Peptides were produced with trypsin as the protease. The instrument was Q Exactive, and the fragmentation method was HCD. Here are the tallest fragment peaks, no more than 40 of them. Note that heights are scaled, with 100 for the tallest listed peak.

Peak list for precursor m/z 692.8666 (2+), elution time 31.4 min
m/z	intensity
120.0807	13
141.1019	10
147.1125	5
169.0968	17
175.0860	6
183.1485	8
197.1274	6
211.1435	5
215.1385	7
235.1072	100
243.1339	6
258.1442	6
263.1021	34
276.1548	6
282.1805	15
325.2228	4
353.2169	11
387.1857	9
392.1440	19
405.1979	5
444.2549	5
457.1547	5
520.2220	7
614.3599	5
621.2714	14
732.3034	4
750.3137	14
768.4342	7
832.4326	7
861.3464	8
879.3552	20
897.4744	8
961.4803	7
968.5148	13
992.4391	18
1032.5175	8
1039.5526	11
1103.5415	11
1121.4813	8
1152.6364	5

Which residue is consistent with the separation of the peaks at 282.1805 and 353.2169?
The separation is 71.0364, consistent with alanine (A) at residue mass 71.0371.

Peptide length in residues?
14 residues in total.

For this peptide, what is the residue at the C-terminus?
R = arginine.

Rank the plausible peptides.
APLAAEAM(+15.99)GITAPR
Assignment confidence: secure, 99%
Next best: none close

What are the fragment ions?
444.2549	y4
614.3599	y6
832.4326	y8
961.4803	y9
1032.5175	y10
1103.5415	y11
169.0968	b2
282.1805	b3
353.2169	b4
768.4342	y8-CH4SO
897.4744	y9-CH4SO
968.5148	y10-CH4SO
1039.5526	y11-CH4SO
1152.6364	y12-CH4SO
141.1019	a2
325.2228	a4

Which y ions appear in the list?
y4, y6, y8, y9, y10 and y11.

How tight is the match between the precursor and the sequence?
Calculation gives m/z 692.8663, hence an error of +0.4 ppm.